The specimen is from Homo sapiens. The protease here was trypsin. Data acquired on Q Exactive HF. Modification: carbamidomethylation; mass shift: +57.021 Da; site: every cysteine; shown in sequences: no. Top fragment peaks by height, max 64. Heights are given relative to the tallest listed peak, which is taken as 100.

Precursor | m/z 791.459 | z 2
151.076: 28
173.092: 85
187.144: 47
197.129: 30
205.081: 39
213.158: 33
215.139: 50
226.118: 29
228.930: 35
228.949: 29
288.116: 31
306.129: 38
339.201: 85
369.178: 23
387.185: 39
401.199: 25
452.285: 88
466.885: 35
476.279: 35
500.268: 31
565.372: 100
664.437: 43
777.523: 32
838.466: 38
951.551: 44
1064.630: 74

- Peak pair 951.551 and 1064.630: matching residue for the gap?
  The residue matching the gap of 113.079 is leucine or isoleucine (L/I), residue mass 113.084.

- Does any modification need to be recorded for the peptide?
  No reportable modification.

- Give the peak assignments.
  y2: 205.081
y3: 306.129
b2: 215.139
b4: 401.199
b5: 500.268
b8: 838.466
b9: 951.551
b10: 1064.630
y3-H2O: 288.116
b2-H2O: 197.129
a2: 187.144
internal-PQL: 339.201
internal-TEGV: 387.185
internal-PQLL: 452.285
internal-PQLLI: 565.372
internal-PQLLIV: 664.437

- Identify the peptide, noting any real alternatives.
  ITEGVPQLLIVLTAD - confident, 99%

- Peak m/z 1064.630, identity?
  m/z 1064.630 corresponds to b10, i.e. the first 10 residues (ITEGVPQLLI), charge 1+.

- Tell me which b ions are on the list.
  b2, b4, b5, b8, b9 and b10.

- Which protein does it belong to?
  Collagen alpha-3(VI) chain (COL6A3, P12111), residues 1128 to 1142.

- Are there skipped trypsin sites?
  Zero.